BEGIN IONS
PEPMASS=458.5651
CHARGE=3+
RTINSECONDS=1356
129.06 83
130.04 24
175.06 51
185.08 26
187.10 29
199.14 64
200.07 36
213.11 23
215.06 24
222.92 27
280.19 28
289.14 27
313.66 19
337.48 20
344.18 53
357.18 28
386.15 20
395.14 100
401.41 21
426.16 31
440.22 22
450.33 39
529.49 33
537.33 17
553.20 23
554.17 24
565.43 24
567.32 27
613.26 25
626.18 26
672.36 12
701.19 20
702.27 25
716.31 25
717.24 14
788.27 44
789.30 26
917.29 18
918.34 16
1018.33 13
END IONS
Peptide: LLETESFQHNR, firm, 99%
PTMs: none; Chemical formula: C59H92N18O20; Error: -0.0 ppm; Matched intensity: 43%; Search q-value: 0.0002; Measured neutral mass: 1372.673 Da; Order taken from the database: L1-E3
Fragment matches:
- 175.06: y1
- 199.14: a2
- 289.14: y2
- 337.48: b6^2
- 386.15: y6-17^2 or y6-18^2
- 395.14: y6^2
- 426.16: y3
- 450.33: y7-18^2
- 554.17: y4
- 565.43: y9-18^2
- 701.19: y5
- 788.27: y6
- 789.30: y6 13C
- 917.29: y7
- 1018.33: y8

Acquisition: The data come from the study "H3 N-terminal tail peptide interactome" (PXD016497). Derived from Xenopus laevis. Recorded for this sample: material: egg extract; extract: biotinylated H3.3 N-terminal tail peptide pull-down, streptavidin beads. Digestion was done with trypsin. Run on Orbitrap Fusion, fragmented with HCD. Expect fragment mass errors of up to 0.5 m/z.